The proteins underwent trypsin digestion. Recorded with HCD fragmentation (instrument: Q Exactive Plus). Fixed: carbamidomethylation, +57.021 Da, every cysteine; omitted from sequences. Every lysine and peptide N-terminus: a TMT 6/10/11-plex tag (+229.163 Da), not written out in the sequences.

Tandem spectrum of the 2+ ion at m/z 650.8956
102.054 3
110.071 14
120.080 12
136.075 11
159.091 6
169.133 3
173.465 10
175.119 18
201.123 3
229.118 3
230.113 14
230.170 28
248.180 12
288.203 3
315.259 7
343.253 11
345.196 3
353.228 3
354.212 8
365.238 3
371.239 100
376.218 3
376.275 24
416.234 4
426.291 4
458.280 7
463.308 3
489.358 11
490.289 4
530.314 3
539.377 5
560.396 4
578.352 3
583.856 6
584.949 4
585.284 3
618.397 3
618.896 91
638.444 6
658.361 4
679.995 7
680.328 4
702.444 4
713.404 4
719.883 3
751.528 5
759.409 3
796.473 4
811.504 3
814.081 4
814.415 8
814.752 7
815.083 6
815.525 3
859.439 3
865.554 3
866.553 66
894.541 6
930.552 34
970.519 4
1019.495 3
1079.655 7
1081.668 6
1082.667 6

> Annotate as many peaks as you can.
y1: 175.119
y3: 371.239
y7: 811.504
b1: 343.253
b2: 490.289
b4: 702.444
b5: 815.525
b6: 930.552
y3-H2O: 353.228
y3-NH3: 354.212
y8-CH4SO: 894.541
b2-CH4SO: 426.291
b3-CH4SO: 539.377
b4-CH4SO: 638.444
b5-CH4SO: 751.528
b6-CH4SO: 866.553
a1: 315.259
prec-CH4SO++: 618.896
intact tag: 230.170

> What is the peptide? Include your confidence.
{"LM(+15.99)LVLDPVR": 0.99}

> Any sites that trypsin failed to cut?
Zero.

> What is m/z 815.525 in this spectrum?
m/z 815.525 = b5; the first 5 residues (LMLVL), charge 1+.